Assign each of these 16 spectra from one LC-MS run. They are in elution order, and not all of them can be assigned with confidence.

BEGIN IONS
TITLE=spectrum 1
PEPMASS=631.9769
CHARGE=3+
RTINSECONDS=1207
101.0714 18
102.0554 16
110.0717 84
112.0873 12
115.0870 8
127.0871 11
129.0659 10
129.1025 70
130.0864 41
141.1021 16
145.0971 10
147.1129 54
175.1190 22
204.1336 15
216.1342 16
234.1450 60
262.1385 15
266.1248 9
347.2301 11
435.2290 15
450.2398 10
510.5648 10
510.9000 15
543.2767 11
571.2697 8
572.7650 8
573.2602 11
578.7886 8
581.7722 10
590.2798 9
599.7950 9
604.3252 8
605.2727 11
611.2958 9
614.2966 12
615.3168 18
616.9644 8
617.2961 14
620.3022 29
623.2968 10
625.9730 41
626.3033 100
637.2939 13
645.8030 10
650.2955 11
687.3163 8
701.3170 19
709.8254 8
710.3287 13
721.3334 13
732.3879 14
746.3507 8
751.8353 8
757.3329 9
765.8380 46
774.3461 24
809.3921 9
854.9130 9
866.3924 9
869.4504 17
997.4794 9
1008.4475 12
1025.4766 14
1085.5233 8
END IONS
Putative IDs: no reliable match

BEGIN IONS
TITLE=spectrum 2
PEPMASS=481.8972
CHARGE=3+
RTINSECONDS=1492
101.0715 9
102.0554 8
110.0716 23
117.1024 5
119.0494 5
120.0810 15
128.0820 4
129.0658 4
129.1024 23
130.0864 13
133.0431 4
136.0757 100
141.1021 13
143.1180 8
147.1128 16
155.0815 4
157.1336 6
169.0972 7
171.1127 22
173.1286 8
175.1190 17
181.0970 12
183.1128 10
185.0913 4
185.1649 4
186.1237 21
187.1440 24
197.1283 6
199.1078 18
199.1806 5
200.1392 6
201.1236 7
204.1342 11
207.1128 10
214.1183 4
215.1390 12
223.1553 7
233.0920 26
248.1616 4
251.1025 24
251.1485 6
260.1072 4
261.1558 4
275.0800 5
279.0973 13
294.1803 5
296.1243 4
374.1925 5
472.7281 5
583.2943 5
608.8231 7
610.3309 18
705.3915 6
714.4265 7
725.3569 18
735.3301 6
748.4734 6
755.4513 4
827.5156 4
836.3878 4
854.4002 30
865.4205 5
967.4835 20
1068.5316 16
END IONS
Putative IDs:
1) YDPTIEDSYRK[Carbamidomethyl] [long shot]
2) YDPTIED[Carbamidomethyl]SYRK [long shot]
Fragment annotation (first sequence): 136.0757 = Imm-Y, 854.4002 = y(6), 251.1025 = a(2), 186.1237 = y(1)-18, 967.4835 = y(7), 610.3309 = y(4), 725.3569 = y(5), 1068.5316 = y(8), 279.0973 = b(2), 204.1342 = y(1), 102.0554 = Imm-E, 583.2943 = y(9)^2, 836.3878 = y(6)-18

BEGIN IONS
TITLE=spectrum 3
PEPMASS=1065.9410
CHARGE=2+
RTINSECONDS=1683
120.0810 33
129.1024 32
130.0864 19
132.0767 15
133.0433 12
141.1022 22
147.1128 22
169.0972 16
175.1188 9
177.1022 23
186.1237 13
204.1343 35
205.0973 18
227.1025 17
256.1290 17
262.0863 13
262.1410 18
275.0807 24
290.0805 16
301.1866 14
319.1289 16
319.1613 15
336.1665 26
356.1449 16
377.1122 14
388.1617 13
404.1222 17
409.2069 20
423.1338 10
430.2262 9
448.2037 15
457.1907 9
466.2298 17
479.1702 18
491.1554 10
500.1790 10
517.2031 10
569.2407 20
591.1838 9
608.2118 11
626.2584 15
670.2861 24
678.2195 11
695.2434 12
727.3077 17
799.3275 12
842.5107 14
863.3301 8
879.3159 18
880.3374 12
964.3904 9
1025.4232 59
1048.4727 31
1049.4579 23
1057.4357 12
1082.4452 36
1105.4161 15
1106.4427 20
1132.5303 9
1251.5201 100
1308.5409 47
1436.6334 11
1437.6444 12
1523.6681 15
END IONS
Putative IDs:
1) GFNC[Carbamidomethyl]ESK[Carbamidomethyl]PEPEETC[Carbamidomethyl]FDK [likely]
Fragment annotation: 1251.5201 = y(10), 1025.4232 = y(8), 120.0810 = Imm-F, 129.1024 = y(1)-18, 670.2861 = y(5), 275.0807 = int(NC[Carbamidomethyl]), 177.1022 = a(2), 147.1128 = y(1), 409.2069 = y(3), 569.2407 = y(4), 130.0864 = y(1)-17, 205.0973 = b(2), 262.1410 = y(2), 479.1702 = b(4), 227.1025 = int(PE), 404.1222 = int(NC[Carbamidomethyl]E), 356.1449 = int(EPE), 290.0805 = int(C[Carbamidomethyl]E), 1523.6681 = y(12), 626.2584 = y(10)^2, 377.1122 = int(C[Carbamidomethyl]ES), 262.0863 = int(TC[Carbamidomethyl]), 799.3275 = y(6), 133.0433 = Imm-C(cam), 695.2434 = b(6), 1437.6444 = y(11) iso1, 1057.4357 = prec-17^2, 608.2118 = b(5), 1436.6334 = y(11), 678.2195 = b(6)-17, 423.1338 = int(C[Carbamidomethyl]FD), 491.1554 = int(NC[Carbamidomethyl]ES), 457.1907 = int(PEET), 591.1838 = b(5)-17, 863.3301 = b(7)-17

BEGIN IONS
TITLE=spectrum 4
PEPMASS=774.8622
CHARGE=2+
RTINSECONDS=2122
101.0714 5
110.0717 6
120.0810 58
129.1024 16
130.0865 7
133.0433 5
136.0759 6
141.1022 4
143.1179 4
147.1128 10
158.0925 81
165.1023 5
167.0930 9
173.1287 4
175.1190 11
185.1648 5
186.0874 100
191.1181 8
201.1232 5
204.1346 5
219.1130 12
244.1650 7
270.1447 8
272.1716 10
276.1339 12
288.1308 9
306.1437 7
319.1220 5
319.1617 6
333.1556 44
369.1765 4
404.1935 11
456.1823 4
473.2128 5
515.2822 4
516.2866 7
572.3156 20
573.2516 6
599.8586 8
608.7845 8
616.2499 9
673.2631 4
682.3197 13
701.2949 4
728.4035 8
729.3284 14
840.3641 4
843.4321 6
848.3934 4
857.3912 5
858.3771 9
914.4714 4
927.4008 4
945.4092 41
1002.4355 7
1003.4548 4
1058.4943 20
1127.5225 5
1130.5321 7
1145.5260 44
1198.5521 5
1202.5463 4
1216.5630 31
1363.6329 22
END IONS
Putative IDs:
1) GTFANLSELHC[Carbamidomethyl]D[Carbamidomethyl]K [likely]
2) GTFANLSELH[Carbamidomethyl]C[Carbamidomethyl]DK [long shot]
Fragment annotation (first sequence): 120.0810 = Imm-F, 333.1556 = int(FAN), 945.4092 = y(7), 1058.4943 = y(8), 129.1024 = y(1)-18, 729.3284 = y(5), 147.1128 = y(1), 616.2499 = y(4), 288.1308 = b(3)-18, 858.3771 = y(6), 306.1437 = b(3), 130.0865 = y(1)-17, 319.1617 = y(2), 110.0717 = Imm-H, 473.2128 = y(7)^2, 133.0433 = Imm-C(cam), 927.4008 = y(7)-18, 840.3641 = y(6)-18

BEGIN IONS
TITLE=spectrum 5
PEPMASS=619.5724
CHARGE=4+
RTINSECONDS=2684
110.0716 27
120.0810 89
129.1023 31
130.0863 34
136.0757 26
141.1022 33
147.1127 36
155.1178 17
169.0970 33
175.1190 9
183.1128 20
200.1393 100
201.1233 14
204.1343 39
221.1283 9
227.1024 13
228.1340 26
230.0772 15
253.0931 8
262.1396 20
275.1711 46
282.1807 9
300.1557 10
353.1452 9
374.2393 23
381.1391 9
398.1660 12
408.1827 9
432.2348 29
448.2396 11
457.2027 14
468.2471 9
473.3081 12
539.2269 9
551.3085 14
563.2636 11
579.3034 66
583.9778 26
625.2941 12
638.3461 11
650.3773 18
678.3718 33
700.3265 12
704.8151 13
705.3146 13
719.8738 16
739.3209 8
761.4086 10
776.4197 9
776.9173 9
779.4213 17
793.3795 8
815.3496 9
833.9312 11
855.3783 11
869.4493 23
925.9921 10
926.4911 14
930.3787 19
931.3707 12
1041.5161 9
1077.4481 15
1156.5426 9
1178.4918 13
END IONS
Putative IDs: no reliable match

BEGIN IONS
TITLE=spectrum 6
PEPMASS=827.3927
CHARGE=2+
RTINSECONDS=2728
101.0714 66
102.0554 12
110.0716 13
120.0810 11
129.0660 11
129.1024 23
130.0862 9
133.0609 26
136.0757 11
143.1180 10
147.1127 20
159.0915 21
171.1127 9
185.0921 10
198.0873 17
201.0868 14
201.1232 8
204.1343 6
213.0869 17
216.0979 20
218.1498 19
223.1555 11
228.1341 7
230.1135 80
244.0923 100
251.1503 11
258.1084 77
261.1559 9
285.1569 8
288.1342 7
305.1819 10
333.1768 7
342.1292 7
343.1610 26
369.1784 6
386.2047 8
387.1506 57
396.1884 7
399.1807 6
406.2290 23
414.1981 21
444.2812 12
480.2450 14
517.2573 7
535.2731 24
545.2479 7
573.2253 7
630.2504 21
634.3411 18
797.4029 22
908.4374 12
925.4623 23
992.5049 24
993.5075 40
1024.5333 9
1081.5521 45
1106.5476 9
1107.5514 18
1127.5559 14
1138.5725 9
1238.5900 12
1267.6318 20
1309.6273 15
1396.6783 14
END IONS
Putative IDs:
1) [Carbamidomethyl]-AEEWGVQYVETSAK [likely]
2) AE[Carbamidomethyl]EWGVQYVETSAK [long shot]
Fragment annotation (first sequence): 230.1135 = a(2), 258.1084 = b(2), 101.0714 = a(1), 387.1506 = b(3), 1081.5521 = y(10), 535.2731 = y(5), 129.1024 = y(1)-18, 406.2290 = y(4), 925.4623 = y(8), 797.4029 = y(7), 630.2504 = b(5), 159.0915 = Imm-W, 1267.6318 = y(11), 147.1127 = y(1), 218.1498 = y(2), 634.3411 = y(6), 1396.6783 = y(12), 102.0554 = Imm-E, 908.4374 = y(8)-17, 136.0757 = Imm-Y, 129.0660 = b(1), 305.1819 = y(3), 130.0862 = y(1)-17, 1024.5333 = y(9), 201.1232 = y(2)-17, 285.1569 = int(GVQ), 573.2253 = b(4), 228.1341 = int(VQ), 517.2573 = y(5)-18

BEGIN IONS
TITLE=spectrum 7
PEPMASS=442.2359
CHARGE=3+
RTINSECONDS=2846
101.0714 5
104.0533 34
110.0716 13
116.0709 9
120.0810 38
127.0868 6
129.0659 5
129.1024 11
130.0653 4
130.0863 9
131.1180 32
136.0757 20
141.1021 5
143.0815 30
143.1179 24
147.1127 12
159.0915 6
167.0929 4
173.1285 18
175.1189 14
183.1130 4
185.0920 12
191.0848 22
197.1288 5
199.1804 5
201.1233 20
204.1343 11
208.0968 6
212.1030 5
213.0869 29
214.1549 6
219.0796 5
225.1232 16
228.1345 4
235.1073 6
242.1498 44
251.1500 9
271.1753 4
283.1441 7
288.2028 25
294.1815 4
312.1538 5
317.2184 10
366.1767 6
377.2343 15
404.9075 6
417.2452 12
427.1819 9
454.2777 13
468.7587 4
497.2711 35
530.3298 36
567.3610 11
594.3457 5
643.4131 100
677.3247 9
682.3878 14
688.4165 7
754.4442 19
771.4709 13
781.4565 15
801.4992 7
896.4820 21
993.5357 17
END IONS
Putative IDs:
1) ISMPDVDLH[Carbamidomethyl]LK [long shot]
2) ISMPDVDLH[Carbamidomethyl]IK [long shot]
Fragment annotation (first sequence): 497.2711 = y(8)^2, 104.0533 = Imm-M, 896.4820 = y(7), 201.1233 = b(2), 173.1285 = a(2), 993.5357 = y(8), 781.4565 = y(6), 682.3878 = y(5), 110.0716 = Imm-H, 454.2777 = y(3), 147.1127 = y(1), 567.3610 = y(4), 129.1024 = y(1)-18, 130.0863 = y(1)-17, 427.1819 = int(PDVD), 312.1538 = int(PDV), 183.1130 = b(2)-18

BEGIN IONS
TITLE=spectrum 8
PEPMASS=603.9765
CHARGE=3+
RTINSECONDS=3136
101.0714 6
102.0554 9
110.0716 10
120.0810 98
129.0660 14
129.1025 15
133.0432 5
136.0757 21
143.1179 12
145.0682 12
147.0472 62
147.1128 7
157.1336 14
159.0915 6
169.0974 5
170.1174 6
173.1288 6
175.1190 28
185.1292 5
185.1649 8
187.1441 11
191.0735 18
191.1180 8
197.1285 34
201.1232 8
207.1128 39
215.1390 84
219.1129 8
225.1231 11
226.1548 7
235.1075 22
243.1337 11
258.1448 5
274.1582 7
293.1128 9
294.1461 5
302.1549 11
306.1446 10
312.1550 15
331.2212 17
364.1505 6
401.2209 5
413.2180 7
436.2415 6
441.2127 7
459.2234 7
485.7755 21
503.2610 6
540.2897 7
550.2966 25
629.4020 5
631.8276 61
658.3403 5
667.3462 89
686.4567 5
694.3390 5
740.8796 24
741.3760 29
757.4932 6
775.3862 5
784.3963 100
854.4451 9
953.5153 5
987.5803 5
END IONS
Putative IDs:
1) EISFAYEVLS[Formyl]NPEKR [very likely]
Mass error: +7.3 ppm
Fragment annotation: 784.3963 = y(13)^2, 120.0810 = Imm-F, 667.3462 = y(11)^2, 215.1390 = a(2), 631.8276 = y(10)^2, 207.1128 = int(SF-28), 741.3760 = y(12)^2 iso1, 175.1190 = y(1), 550.2966 = y(9)^2, 740.8796 = y(12)^2, 235.1075 = int(SF), 136.0757 = Imm-Y, 485.7755 = y(8)^2, 312.1550 = b(3)-18, 225.1231 = b(2)-18, 243.1337 = b(2), 306.1446 = int(SFA), 854.4451 = y(7)-17, 102.0554 = a(1), 293.1128 = int(YE), 191.1180 = int(FA-28), 201.1232 = int(IS), 219.1129 = int(FA), 459.2234 = b(4)-18, 436.2415 = y(7)^2, 364.1505 = int(AYE), 173.1288 = int(IS-28), 658.3403 = y(11)-18^2, 953.5153 = y(8)-17, 775.3862 = y(13)-18^2, 258.1448 = int(EK)

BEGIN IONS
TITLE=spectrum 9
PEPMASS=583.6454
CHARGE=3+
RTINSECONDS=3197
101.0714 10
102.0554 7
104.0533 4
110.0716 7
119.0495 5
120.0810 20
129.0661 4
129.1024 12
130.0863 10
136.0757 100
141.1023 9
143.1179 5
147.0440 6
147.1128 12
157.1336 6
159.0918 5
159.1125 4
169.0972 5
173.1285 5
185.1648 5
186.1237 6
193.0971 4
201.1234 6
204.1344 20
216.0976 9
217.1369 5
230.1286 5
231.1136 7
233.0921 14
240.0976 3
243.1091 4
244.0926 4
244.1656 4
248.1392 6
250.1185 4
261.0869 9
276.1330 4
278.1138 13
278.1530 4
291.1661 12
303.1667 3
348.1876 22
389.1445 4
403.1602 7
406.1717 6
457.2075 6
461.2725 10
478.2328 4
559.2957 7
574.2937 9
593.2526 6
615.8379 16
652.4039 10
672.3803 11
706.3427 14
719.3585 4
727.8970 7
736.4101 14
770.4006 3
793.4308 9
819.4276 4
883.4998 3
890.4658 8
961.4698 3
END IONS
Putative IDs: none found

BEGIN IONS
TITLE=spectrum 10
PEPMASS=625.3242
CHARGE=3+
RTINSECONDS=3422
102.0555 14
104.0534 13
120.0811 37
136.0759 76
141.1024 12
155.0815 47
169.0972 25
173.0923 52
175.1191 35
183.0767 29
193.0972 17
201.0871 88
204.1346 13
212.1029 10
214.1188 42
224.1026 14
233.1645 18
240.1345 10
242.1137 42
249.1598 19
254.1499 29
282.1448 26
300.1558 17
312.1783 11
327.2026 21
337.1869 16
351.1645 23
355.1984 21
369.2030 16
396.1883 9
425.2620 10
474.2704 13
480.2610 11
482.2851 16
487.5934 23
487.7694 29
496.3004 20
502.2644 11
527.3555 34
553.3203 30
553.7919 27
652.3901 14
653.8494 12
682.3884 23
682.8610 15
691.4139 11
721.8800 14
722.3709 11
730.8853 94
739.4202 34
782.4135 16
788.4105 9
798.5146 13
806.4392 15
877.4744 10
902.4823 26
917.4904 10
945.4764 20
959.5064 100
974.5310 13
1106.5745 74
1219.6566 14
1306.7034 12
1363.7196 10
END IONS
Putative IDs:
1) EAVNPGSLFGYSVALH[Carbamidomethyl]R [likely]
Fragment annotation: 959.5064 = y(8), 730.8853 = y(13)^2, 201.0871 = b(2), 136.0759 = Imm-Y, 1106.5745 = y(9), 173.0923 = a(2), 155.0815 = int(PG), 214.1188 = int(VN), 242.1137 = int(PGS), 120.0811 = Imm-F, 175.1191 = y(1), 739.4202 = y(6), 553.3203 = y(4), 183.0767 = b(2)-18, 553.7919 = y(9)^2, 282.1448 = b(3)-18, 902.4823 = y(7), 355.1984 = int(PGSL), 300.1558 = b(3), 369.2030 = y(2), 482.2851 = y(3), 1219.6566 = y(10), 224.1026 = int(PGS-18), 652.3901 = y(5), 721.8800 = y(13)-18^2, 102.0555 = a(1), 1306.7034 = y(11), 653.8494 = y(11)^2, 480.2610 = y(8)^2, 502.2644 = int(PGSLF), 722.3709 = y(13)-17^2, 1363.7196 = y(12), 212.1029 = int(NP), 396.1883 = b(4)-18

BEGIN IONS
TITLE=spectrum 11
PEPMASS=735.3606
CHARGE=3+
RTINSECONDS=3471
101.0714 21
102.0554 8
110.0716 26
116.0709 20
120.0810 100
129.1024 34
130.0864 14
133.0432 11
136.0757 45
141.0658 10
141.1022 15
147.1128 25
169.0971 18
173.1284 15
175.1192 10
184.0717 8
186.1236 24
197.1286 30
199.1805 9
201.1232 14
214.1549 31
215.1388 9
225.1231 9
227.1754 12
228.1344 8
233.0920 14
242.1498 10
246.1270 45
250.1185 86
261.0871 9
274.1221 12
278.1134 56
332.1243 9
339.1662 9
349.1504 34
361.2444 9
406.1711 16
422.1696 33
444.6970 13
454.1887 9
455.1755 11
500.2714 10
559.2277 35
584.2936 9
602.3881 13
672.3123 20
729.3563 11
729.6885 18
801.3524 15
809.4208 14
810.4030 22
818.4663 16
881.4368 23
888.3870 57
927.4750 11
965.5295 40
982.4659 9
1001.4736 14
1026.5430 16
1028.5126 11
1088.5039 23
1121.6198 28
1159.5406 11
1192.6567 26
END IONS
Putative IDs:
1) QLDDLK[Carbamidomethyl]GAFASLSELHC[Carbamidomethyl]DK [likely]
Fragment annotation: 120.0810 = Imm-F, 888.3870 = y(7), 559.2277 = y(4), 129.1024 = y(1)-18, 422.1696 = y(3), 214.1549 = a(2), 110.0716 = Imm-H, 147.1128 = y(1), 1088.5039 = y(9), 881.4368 = b(8)-17, 810.4030 = y(14)^2, 101.0714 = a(1), 672.3123 = y(5), 729.6885 = prec-17^3, 173.1284 = int(SL-28), 801.3524 = y(6), 130.0864 = y(1)-17, 1001.4736 = y(8), 201.1232 = int(SL), 809.4208 = b(7)-18, 444.6970 = y(7)^2, 455.1755 = b(4)-17, 133.0432 = Imm-C(cam), 1159.5406 = y(10), 1028.5126 = b(9)-17, 729.3563 = prec-18^3, 242.1498 = b(2), 225.1231 = b(2)-17, 454.1887 = b(4)-18, 339.1662 = b(3)-18, 102.0554 = Imm-E

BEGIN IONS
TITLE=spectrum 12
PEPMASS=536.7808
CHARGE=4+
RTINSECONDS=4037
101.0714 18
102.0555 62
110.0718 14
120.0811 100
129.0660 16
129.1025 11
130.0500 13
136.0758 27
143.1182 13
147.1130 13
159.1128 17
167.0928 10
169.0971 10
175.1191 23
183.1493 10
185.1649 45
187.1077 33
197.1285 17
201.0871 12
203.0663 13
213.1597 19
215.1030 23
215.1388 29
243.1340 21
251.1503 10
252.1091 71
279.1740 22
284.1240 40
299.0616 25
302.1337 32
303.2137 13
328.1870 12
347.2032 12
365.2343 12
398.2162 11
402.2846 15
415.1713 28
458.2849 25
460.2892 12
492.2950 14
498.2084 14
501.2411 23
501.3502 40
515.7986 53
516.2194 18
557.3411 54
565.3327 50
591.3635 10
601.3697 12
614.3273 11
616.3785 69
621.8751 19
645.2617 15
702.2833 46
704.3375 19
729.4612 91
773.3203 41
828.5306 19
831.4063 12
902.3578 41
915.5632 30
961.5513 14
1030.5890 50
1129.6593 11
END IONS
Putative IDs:
1) [Carbamidomethyl]-GHYTEGAELVDSVLDVVRK [toss-up]
2) GH[Carbamidomethyl]YTEGAELVDSVLDVVRK [long shot]
Fragment annotation (first sequence): 729.4612 = y(6), 252.1091 = b(2), 616.3785 = y(5), 102.0555 = Imm-E, 515.7986 = y(9)^2, 1030.5890 = y(9), 565.3327 = y(10)^2, 702.2833 = b(6), 185.1649 = int(LV-28), 902.3578 = b(8), 773.3203 = b(7), 284.1240 = int(VDS-18), 501.3502 = y(4), 187.1077 = int(SV), 302.1337 = int(VDS), 915.5632 = y(8), 215.1388 = int(EL-28), 415.1713 = b(3), 136.0758 = Imm-Y, 458.2849 = y(8)^2, 215.1030 = int(VD), 243.1340 = int(EL), 213.1597 = int(LV), 828.5306 = y(7), 621.8751 = y(11)^2, 101.0714 = int(GA-28), 516.2194 = b(4), 159.1128 = int(SV-28), 129.0660 = int(GA), 402.2846 = y(3), 645.2617 = b(5), 498.2084 = b(4)-18, 110.0718 = Imm-H, 203.0663 = int(DS), 147.1130 = y(1), 303.2137 = y(2), 365.2343 = y(6)^2, 328.1870 = int(LVD), 201.0871 = int(AE), 1129.6593 = y(10), 129.1025 = y(1)-18, 169.0971 = int(SV-18)

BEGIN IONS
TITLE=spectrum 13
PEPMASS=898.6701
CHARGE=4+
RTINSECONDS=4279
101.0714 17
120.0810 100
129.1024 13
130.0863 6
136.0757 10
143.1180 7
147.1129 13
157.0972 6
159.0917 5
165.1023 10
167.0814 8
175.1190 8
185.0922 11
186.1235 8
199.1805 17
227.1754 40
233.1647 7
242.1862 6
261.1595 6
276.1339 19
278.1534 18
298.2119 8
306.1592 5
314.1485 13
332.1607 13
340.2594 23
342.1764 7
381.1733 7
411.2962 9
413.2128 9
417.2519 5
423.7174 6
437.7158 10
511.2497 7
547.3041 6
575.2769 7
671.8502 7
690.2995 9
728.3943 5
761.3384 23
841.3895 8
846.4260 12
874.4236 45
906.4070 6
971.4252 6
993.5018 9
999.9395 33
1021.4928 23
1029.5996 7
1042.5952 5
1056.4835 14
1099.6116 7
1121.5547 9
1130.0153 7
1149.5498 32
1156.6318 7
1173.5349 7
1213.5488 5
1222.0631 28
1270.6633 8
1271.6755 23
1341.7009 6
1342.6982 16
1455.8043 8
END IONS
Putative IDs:
1) FRC[Carbamidomethyl]PEALFQPSFLGMESC[Carbamidomethyl]GIH[Carbamidomethyl]ETTFNSIMK [long shot]
2) FRC[Carbamidomethyl]PEALFQPSFLGMESC[Carbamidomethyl]GIHE[Carbamidomethyl]TTFNSIMK [long shot]
Fragment annotation (first sequence): 120.0810 = Imm-F, 874.4236 = b(7), 999.9395 = y(17)^2, 1149.5498 = b(9), 1222.0631 = y(21)^2, 1021.4928 = b(8), 761.3384 = b(6), 276.1339 = int(FQ), 278.1534 = y(2), 101.0714 = Imm-Q, 1056.4835 = y(18)^2, 332.1607 = int(PSF), 147.1129 = y(1), 314.1485 = int(PSF-18), 129.1024 = y(1)-18, 846.4260 = a(7), 185.0922 = int(PS), 437.7158 = b(7)^2, 1121.5547 = a(9), 993.5018 = a(8), 690.2995 = b(5), 167.0814 = int(PS-18), 841.3895 = y(14)^2, 233.1647 = int(LF-28), 511.2497 = b(8)^2, 1173.5349 = y(20)^2, 381.1733 = b(6)^2, 1130.0153 = y(19)^2, 575.2769 = b(9)^2, 130.0863 = y(1)-17, 157.0972 = int(PS-28), 261.1595 = int(LF), 971.4252 = y(16)^2, 1213.5488 = y(21)-17^2

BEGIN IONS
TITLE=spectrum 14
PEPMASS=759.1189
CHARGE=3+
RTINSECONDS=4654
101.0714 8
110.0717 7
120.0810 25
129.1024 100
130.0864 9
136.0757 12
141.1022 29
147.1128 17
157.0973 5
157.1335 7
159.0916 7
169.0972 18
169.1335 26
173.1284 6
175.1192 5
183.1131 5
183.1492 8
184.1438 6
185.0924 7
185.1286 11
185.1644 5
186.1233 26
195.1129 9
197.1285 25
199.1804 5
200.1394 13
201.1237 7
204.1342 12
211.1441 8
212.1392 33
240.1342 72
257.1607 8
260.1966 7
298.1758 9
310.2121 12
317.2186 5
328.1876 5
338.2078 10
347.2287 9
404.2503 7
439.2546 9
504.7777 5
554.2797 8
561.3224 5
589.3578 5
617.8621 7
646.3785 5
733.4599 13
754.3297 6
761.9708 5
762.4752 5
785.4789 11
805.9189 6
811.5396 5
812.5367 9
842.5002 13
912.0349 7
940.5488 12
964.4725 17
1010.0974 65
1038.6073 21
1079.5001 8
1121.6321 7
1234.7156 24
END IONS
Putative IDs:
1) AKPVLEDLRQGLLPVLE[Carbamidomethyl]SLK [long shot]
2) [Carbamidomethyl]-AKPVLEDLRQGLLPVLESLK [long shot]
Fragment annotation (first sequence): 129.1024 = y(1)-18, 1038.6073 = y(18)^2, 147.1128 = y(1), 842.5002 = y(7), 200.1394 = b(2), 940.5488 = y(16)^2, 347.2287 = y(3), 130.0864 = y(1)-17, 101.0714 = Imm-Q, 260.1966 = y(2), 646.3785 = y(5), 762.4752 = y(13)^2 iso1, 761.9708 = y(13)^2, 183.1131 = b(2)-17

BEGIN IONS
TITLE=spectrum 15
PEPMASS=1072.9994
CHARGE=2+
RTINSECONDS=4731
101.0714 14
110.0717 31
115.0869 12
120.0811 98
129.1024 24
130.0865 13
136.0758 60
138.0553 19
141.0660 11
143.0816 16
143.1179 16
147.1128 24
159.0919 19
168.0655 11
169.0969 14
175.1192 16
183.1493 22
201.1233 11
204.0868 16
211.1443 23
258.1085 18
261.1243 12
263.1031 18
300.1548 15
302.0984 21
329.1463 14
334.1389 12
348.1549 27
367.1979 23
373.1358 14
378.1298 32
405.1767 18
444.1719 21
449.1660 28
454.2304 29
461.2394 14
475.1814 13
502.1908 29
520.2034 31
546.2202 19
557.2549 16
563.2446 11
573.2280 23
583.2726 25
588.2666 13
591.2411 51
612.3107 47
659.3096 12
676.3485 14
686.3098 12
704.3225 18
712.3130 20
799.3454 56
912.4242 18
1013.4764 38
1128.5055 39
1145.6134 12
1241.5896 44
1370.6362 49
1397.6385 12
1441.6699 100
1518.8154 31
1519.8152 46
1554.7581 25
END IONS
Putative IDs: unassigned

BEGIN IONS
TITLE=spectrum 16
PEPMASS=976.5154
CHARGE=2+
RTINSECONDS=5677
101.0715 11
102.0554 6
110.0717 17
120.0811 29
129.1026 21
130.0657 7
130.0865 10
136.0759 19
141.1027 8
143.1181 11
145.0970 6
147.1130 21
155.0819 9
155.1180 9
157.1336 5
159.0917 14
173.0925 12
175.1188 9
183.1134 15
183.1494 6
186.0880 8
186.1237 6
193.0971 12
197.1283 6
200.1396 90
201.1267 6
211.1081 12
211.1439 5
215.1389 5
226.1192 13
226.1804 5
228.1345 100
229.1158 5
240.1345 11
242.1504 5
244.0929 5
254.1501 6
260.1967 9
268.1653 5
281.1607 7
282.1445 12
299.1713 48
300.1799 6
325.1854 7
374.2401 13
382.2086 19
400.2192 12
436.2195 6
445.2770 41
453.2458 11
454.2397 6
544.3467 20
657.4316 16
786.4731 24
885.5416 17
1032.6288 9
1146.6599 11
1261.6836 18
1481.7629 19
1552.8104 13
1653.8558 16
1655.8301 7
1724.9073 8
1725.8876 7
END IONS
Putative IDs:
1) NLATAYD[Carbamidomethyl]NFVELVANLK [long shot]
Fragment annotation: 228.1345 = b(2), 200.1396 = a(2), 299.1713 = b(3), 445.2770 = y(4), 120.0811 = Imm-F, 786.4731 = y(7), 147.1130 = y(1), 129.1026 = y(1)-18, 544.3467 = y(5), 1481.7629 = y(12), 382.2086 = b(4)-18, 136.0759 = Imm-Y, 885.5416 = y(8), 1653.8558 = y(14), 657.4316 = y(6), 374.2401 = y(3), 1552.8104 = y(13), 173.0925 = int(AT), 282.1445 = b(3)-17, 400.2192 = b(4), 211.1081 = b(2)-17, 453.2458 = b(5)-18, 1146.6599 = y(10), 130.0865 = y(1)-17, 155.0819 = int(AT-18), 260.1967 = y(2), 186.0880 = int(AN), 281.1607 = b(3)-18, 102.0554 = Imm-E, 145.0970 = int(AT-28)

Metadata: The study covers Homo sapiens and Mus musculus. Sample conditions: strain: 4T1 (breast cancer cell line); material: exosomes from cell culture supernatant; extract: sequential ultracentrifugation, tryptic digest. Digestion enzyme: trypsin. Fragmentation technique: HCD.